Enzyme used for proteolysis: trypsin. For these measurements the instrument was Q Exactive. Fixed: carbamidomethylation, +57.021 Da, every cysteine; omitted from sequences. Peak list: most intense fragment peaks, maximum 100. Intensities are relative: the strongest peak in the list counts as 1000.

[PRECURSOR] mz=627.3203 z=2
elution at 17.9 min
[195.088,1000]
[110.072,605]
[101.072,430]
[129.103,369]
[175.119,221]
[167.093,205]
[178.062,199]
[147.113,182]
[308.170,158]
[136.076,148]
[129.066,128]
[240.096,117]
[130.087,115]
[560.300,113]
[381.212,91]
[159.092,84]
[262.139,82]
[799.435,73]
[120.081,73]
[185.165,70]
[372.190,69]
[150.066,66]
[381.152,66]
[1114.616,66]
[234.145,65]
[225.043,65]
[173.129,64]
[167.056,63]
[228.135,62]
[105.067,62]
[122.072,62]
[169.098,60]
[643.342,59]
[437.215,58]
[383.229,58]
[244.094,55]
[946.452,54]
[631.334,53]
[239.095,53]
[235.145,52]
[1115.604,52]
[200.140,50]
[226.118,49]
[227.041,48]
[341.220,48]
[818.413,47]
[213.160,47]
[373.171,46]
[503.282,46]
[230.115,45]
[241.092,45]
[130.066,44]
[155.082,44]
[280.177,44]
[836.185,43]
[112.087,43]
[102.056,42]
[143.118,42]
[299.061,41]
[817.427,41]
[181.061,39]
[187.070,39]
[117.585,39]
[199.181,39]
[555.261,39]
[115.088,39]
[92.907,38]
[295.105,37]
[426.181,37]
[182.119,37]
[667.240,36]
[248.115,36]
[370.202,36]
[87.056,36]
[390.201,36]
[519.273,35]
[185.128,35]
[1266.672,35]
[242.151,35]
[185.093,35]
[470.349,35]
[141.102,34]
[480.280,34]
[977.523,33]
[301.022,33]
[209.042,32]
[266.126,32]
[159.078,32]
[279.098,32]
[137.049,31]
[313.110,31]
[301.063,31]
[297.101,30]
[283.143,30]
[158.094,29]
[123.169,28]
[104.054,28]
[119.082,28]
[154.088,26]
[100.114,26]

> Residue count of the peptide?
11 residues.

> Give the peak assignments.
147.113,y1 +K
262.139,y2 +D
390.201,y3 +Q
503.282,y4 +L
560.300,y5 +G
631.334,y6 +A
817.427,y7 +W
946.452,y8 +E
195.088,b2 +GH
308.170,b3 +I
437.215,b4 +E
129.103,y1-H2O
130.087,y1-NH3
372.190,y3-H2O
373.171,y3-NH3
167.093,a2
280.177,a3
242.151,internal AGL
101.072,immonium Q
102.056,immonium E
110.072,immonium H
159.092,immonium W

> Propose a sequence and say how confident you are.
  GHIEWAGLQDK, 99%

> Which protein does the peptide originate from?
Membrane protein insertase YidC (oxaA, A0A0K2G780), residues 258 to 268.

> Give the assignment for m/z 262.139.
The peak at m/z 262.139 is assigned to y2, which represents the last 2 residues (DK), charge 1+.

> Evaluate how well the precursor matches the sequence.
Compared with the calculated m/z (627.3173), the error amounts to +4.8 ppm.

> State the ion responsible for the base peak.
m/z 195.088 is assigned as b2, that is, the first 2 residues (GH), charge 1+.